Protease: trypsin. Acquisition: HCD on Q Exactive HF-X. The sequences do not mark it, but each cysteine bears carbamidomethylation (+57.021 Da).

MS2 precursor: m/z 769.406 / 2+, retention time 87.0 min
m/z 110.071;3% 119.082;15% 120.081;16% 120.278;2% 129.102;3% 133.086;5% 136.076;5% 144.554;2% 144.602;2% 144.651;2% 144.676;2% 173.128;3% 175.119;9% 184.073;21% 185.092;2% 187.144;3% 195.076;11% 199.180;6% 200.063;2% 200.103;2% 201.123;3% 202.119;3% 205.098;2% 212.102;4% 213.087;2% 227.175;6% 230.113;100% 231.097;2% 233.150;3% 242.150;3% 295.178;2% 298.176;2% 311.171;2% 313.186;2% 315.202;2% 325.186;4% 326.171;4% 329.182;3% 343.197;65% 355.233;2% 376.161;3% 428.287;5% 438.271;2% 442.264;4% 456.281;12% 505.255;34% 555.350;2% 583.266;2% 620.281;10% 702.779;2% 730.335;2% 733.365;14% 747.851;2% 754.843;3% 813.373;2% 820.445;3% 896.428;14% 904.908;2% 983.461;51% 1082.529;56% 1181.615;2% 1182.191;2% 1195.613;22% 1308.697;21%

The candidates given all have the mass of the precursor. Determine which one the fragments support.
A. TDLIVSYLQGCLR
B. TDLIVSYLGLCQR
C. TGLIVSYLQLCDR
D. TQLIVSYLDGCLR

Result: D, TQLIVSYLDGCLR. Ion types: b and y; matched: 2 for A, 1 for B, 1 for C and 13 for D.

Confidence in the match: very strong
Labelled peaks:
  136.076 imm Y
  175.119 y1
  199.180 int(LI-CO)
  202.119 a2
  212.102 b2-H2O
  213.087 b2-NH3
  227.175 int(LI)
  230.113 b2
  242.150 int(QL)
  315.202 a3
  325.186 b3-H2O
  326.171 b3-NH3
  343.197 b3
  355.233 int(QLI)
  428.287 a4
  438.271 b4-H2O
  456.281 b4
  505.255 y4
  555.350 b5
  620.281 y5
  733.365 y6
  896.428 y7
  983.461 y8
  1082.529 y9
  1195.613 y10
  1308.697 y11